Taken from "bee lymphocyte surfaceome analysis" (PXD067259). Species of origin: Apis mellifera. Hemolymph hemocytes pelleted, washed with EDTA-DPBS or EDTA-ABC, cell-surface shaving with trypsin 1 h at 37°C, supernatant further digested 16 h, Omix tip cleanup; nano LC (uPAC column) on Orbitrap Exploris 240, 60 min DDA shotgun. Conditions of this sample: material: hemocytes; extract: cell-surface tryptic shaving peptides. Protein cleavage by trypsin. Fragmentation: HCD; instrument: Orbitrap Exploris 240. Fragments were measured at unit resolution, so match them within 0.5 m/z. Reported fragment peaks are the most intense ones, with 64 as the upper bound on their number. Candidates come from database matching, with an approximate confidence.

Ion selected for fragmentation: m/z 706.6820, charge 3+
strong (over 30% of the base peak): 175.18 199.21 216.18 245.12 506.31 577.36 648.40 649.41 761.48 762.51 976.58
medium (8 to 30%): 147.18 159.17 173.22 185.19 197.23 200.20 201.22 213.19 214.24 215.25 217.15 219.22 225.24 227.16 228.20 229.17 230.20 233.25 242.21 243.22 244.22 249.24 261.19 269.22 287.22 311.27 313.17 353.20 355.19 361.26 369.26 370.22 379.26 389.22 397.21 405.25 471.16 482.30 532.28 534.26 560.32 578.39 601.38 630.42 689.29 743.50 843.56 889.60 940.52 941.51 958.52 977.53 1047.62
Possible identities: {"QLQEENESLASQLAATTER": "near certain"}
Mods: none; Elemental formula: C86H144N26O36; Mass error: +0.2 ppm; Matched intensity: 46%; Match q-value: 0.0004; Source protein: Kinectin isoform X1 (LOC409414, A0A7M7L2R2); Protein positions: 782-800; Organism: Apis mellifera; Order not fixed by the main ion series: Q1-L2, E4-S8, T17-E18
Fragment assignments: 648.40 = y(6), 761.48 = y(7), 577.36 = y(5), 976.58 = y(9), 175.18 = y(1), 649.41 = y(6) iso1, 506.31 = y(4), 762.51 = y(7) iso1, 214.24 = a(2), 578.39 = y(5) iso1, 370.22 = b(3), 977.53 = y(9) iso1, 958.52 = b(8), 743.50 = y(7)-18, 560.32 = y(5)-17, 242.21 = b(2), 353.20 = b(3)-17, 1047.62 = y(10), 482.30 = b(4)-17, 889.60 = y(8), 405.25 = y(3), 630.42 = y(6)-18, 287.22 = y(2)-17